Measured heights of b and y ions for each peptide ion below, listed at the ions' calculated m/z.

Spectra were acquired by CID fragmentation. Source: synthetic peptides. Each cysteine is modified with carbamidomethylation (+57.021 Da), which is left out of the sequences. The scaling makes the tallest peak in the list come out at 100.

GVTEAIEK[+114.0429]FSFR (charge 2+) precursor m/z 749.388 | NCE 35
258.145 4 b3
322.187 28 y2
387.187 5 b4
409.219 56 y3
458.225 17 b5
464.238 2 y6^2
471.748 2 b8^2
520.780 4 y7^2
545.282 1 b9^2
556.288 91 y4
571.309 24 b6
588.798 5 b10^2
620.820 16 y9^2
662.333 9 b11^2
671.344 41 y10^2
700.351 20 b7
720.878 25 y11^2
798.426 57 y5
927.468 100 y6
942.489 38 b8
1040.552 56 y7
1089.557 39 b9
1111.589 32 y8
1176.589 27 b10
1240.632 7 y9
1323.658 12 b11
1341.680 3 y10

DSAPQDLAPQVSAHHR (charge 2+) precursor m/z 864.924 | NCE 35
312.178 5 y2
449.237 6 y3
466.246 1 y8^2
499.215 1 b5
520.274 5 y4
558.307 3 y10^2
607.306 18 y5
614.242 3 b6
615.821 3 y11^2
706.374 5 y6
709.339 3 b14^2
727.326 5 b7
728.376 58 y13^2
763.895 8 y14^2
798.363 14 b8
807.411 51 y15^2
834.433 5 y7
931.486 100 y8
1002.523 37 y9
1115.607 27 y10
1122.543 4 b11
1230.634 6 y11
1280.612 1 b13
1358.692 1 y12
1417.671 5 b14
1455.745 2 y13
1554.729 5 b15

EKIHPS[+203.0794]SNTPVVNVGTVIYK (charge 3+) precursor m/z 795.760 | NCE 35
508.288 2 b4
594.853 6 y11^2
645.377 2 y12^2
680.398 6 y6
697.352 1 b11^2
702.398 1 y13^2
779.466 2 y7
853.441 3 b14^2
893.509 5 y8
939.496 4 y16^2
992.578 5 y9
1038.552 1 b18^2
1091.646 100 y10
1188.699 3 y11
1197.575 1 b9
1289.746 2 y12

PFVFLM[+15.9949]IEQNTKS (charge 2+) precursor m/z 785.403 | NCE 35
245.128 33 b2
344.197 50 b3
449.235 17 y4
491.265 33 b4
577.294 50 y5
604.349 50 b5
706.337 67 y6
732.881 100 b12^2
751.385 50 b6
819.421 50 y7
864.469 83 b7
966.456 83 y8
993.511 67 b8
1079.540 50 y9
1121.570 50 b9
1226.609 83 y10
1235.613 33 b10
1325.677 50 y11
1336.661 67 b11